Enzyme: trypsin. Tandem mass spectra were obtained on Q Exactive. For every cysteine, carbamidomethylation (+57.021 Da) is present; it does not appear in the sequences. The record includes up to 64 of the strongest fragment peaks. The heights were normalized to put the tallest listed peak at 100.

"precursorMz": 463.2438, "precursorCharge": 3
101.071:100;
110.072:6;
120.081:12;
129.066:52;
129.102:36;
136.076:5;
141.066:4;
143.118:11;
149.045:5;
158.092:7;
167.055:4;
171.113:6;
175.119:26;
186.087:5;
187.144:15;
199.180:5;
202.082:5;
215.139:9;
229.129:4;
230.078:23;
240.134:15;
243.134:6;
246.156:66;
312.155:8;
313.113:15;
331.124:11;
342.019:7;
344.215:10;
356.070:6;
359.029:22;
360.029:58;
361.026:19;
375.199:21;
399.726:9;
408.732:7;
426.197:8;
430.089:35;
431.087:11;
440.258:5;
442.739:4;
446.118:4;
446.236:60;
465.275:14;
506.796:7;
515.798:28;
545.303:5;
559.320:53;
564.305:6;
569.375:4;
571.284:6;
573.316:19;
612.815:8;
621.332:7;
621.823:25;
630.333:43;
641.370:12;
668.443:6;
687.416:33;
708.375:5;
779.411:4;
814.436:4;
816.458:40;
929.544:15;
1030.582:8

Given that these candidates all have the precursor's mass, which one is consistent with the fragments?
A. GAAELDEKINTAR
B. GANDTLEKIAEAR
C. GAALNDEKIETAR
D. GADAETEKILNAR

The answer is B. Looking at matched b and y ions, we get 4 for A, 16 for B, 4 for C and 4 for D.

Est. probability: 99%
Fragment assignments: {"101.071": "a2", "129.066": "b2", "158.092": "y1-NH3", "175.119": "y1", "186.087": "internal AN", "187.144": "internal TL-CO", "202.082": "internal ND-CO", "215.139": "internal TL", "229.129": "y2-NH3", "230.078": "internal ND", "243.134": "internal LE", "246.156": "y2", "313.113": "internal NDT-H2O", "331.124": "internal NDT", "344.215": "y6++", "375.199": "y3", "399.726": "y7-H2O++", "408.732": "y7++", "446.236": "y4", "465.275": "y8++", "506.796": "y9-H2O++", "515.798": "y9++", "559.320": "y5", "564.305": "y10-H2O++", "573.316": "y10++", "621.332": "y11-H2O++", "621.823": "y11-NH3++", "630.333": "y11++", "687.416": "y6", "816.458": "y7", "929.544": "y8", "1030.582": "y9"}